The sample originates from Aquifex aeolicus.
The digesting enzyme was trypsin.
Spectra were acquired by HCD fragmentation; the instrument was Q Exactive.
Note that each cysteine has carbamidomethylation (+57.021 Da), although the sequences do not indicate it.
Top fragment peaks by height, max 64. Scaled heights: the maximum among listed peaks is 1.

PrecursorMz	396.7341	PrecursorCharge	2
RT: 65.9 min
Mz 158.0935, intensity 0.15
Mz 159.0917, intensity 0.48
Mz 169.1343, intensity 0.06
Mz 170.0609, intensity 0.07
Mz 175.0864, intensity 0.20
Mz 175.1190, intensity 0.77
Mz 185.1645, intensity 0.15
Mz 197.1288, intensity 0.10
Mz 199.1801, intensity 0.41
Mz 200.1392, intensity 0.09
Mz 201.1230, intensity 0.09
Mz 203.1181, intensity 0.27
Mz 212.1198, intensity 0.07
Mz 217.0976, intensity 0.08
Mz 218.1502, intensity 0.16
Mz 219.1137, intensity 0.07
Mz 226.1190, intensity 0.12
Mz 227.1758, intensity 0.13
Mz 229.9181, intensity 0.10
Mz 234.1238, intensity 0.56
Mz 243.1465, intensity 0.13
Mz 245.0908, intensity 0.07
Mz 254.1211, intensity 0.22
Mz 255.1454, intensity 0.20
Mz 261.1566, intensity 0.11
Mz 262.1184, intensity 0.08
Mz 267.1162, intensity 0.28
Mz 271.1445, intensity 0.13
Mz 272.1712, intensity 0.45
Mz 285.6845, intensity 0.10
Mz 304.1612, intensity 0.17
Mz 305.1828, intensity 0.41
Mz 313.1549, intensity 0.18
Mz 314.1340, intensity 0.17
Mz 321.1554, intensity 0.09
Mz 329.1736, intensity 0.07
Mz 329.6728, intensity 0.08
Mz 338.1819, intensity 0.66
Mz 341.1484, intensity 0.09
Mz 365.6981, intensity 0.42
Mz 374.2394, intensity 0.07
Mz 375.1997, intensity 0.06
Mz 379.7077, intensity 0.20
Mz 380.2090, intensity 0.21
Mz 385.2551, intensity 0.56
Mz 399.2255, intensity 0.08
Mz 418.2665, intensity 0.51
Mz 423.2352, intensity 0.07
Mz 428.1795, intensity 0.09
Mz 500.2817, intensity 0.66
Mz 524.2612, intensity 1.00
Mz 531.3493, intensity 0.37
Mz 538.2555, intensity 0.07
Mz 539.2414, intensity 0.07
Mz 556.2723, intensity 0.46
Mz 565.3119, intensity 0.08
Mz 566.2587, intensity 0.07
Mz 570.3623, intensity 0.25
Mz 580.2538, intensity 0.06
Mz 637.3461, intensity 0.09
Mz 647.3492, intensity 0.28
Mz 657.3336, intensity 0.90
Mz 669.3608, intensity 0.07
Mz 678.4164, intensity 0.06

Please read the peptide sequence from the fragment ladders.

The precursor ion (m/z 396.7341, charge 2+) has a neutral mass of 791.454 Da.

Stepping through the y ions from the C-terminus, beginning from water plus a proton (19.018):
y2 218.1502: +199.1324 = a mass that would fit A + K
y3 305.1828: +87.0326 = S
y4 418.2665: +113.0837 = L/I
y5 531.3493: +113.0828 = L/I
y6 678.4164: +147.0671 = F
Step from the final y ion to the whole peptide (MH+): 114.04 = N

The b series goes from the N-terminus, and its starting value is a proton (1.007):
b2 262.1184: +261.1111 = a mass that would fit F + N
b3 375.1997: +113.0813 = L/I

Together the steps give NFLLS[199.1324 Da], with each open stretch written as its mass. Mass does not tell L from I, so L stands for either.

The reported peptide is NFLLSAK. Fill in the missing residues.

- AK: calculated 199.132, observed 199.1324
Peptide mass: 791.454 Da (calculated).

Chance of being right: 0.98
Peak assignments:
- a2+, 234.1238
- y4+, 418.2665
- y3+, 305.1828
- y5+, 531.3493
- y2+, 218.1502
- y2-NH3+, 201.1230
- y2-H2O+, 200.1392
- b2+, 262.1184
- b2-NH3+, 245.0908
- y6+, 678.4164
- b3+, 375.1997